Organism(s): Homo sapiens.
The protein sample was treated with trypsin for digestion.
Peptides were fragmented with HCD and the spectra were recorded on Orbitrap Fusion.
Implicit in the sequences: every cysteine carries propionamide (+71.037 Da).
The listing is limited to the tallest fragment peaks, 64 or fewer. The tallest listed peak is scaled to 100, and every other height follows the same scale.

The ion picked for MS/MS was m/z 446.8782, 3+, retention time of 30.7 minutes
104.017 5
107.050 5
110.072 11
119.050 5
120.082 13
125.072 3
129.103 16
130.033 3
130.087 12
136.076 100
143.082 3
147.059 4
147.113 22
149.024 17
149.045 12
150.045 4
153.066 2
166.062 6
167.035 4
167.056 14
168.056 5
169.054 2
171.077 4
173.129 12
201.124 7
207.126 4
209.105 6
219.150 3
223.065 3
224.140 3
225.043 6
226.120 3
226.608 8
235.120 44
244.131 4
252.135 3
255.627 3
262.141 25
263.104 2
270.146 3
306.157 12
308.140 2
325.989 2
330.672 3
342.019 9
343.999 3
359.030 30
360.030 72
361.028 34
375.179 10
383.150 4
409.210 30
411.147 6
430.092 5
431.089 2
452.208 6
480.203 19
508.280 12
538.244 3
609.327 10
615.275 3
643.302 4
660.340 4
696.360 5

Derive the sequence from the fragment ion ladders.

From precursor m/z 446.8782 and charge 3+, the neutral mass comes to 1337.613 Da.

The y ladder begins at 19.018 (water plus a proton) and is read from the C-terminus:
y1 147.113: +128.095 = K
y2 262.141: +115.028 = D
y3 409.210: +147.069 = F
y4 508.280: +99.070 = V
y5 609.327: +101.047 = T
y6 696.360: +87.033 = S
Subtracting the last y ion from MH+: 642.26 = residues not identified by this step

The b ladder begins at 1.007 (a proton) and is read from the N-terminus:
b2 235.120: +234.113 = a gap consistent with A + Y, or F + S, or H + P
b3 306.157: +71.037 = A
b4 480.203: +174.046 = C(+71.04)

b 480.203 plus y 696.360 differs from the neutral mass plus two protons by 163.06 = Y

That gives <234.113>ACYSTVFDK; these steps do not settle the rest.

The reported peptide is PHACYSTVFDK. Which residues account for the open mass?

PH weighs 234.112, for the gap of 234.113.
Whole peptide: calculated 1337.607 Da, measured 1337.613.

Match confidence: 99%
Ion assignments:
Imm-H: 110.072
Imm-F: 120.082
y1-H2O: 129.103
y1-NH3: 130.087
Imm-Y: 136.076
y1: 147.113
internal TV-CO: 173.129
internal TV: 201.124
a2: 207.126
internal HA: 209.105
b2: 235.120
y2-H2O: 244.131
y2: 262.141
internal FD: 263.104
b3: 306.157
internal HAC: 383.150
y3: 409.210
a4: 452.208
b4: 480.203
y4: 508.280
y5: 609.327
y6: 696.360